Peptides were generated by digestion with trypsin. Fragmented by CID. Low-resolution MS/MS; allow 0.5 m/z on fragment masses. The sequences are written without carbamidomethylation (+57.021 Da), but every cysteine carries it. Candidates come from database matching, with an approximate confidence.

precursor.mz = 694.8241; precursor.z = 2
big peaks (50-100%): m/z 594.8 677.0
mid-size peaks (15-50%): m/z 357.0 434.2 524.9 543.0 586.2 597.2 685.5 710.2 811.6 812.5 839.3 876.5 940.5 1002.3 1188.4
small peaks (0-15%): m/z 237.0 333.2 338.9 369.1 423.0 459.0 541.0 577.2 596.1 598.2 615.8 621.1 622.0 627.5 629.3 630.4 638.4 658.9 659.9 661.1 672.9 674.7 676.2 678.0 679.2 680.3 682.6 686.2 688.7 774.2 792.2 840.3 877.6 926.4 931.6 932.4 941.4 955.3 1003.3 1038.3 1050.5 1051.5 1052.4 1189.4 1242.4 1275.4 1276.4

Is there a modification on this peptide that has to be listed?
Yes, it carries dioxidation on M4.

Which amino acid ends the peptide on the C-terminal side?
The residue is lysine (K).

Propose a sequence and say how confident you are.
ISWM(diox)EIYTGEK
Confidence: 90%
Next best: none

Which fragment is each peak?
y3 = 333.2, b3-H2O = 369.1, y4 = 434.2, y9 2+ = 594.8, y5 = 597.2, y5 isotope = 598.2, y10-H2O 2+ = 629.3, y10 2+ = 638.4, b5-H2O = 661.1, b5 = 679.2, y6 = 710.2, b6-H2O = 774.2, b6 = 792.2, y7 = 839.3, y7 isotope = 840.3, b7 = 955.3, y8 = 1002.3, y8 isotope = 1003.3, b8-H2O = 1038.3, y9 = 1188.4, y9 isotope = 1189.4, b10 = 1242.4, y10 = 1275.4, y10 isotope = 1276.4

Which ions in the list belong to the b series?
b5, b6, b7 and b10.

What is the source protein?
Isocitrate dehydrogenase [NADP] (icd, P08200), residues 63 to 73.

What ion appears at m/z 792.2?
m/z 792.2 represents b6, namely the first 6 residues (ISWMEI), charge 1+.

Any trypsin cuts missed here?
Zero.